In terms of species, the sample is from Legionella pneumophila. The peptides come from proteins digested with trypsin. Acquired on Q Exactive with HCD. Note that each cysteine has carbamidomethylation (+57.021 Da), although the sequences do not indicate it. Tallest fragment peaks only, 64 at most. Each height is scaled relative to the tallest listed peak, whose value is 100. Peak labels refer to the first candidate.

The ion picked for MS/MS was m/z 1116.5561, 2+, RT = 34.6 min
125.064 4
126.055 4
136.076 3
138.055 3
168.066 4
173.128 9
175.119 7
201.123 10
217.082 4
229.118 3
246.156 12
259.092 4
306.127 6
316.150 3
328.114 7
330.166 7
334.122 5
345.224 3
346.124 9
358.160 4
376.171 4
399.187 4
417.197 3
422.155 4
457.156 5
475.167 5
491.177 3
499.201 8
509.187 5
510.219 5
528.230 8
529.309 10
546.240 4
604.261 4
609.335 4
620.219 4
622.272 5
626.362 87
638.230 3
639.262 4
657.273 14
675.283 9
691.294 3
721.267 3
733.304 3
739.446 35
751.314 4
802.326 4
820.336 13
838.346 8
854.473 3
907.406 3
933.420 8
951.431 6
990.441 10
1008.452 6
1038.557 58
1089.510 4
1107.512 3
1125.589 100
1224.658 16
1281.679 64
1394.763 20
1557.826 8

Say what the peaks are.
ion	m/z
y1+	175.119
y2+	246.156
y3+	345.224
y5+	529.309
y6+	626.362
y7+	739.446
y8+	854.473
y10+	1038.557
y11+	1125.589
y12+	1224.658
y13+	1281.679
y14+	1394.763
y15+	1557.826
b2+	201.123
b3+	330.166
b4+	417.197
b5+	546.240
b6+	675.283
b7+	838.346
b8+	951.431
b9+	1008.452
b10+	1107.512
y6-NH3+	609.335
b4-H2O+	399.187
b5-H2O+	528.230
b6-H2O+	657.273
b7-H2O+	820.336
b8-H2O+	933.420
b9-H2O+	990.441
b10-H2O+	1089.510
a2+	173.128
int(ES)	217.082
int(VE)	229.118
int(EE)	259.092
int(VES)	316.150
int(ESE-H2O)	328.114
int(ESE)	346.124
int(EEY)	422.155
int(ESEE)	475.167
int(SEEY)	509.187
Imm-Y	136.076

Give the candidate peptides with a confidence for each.
TVESEEYLGVSPSDLPPSVAR
Reliability: 0.99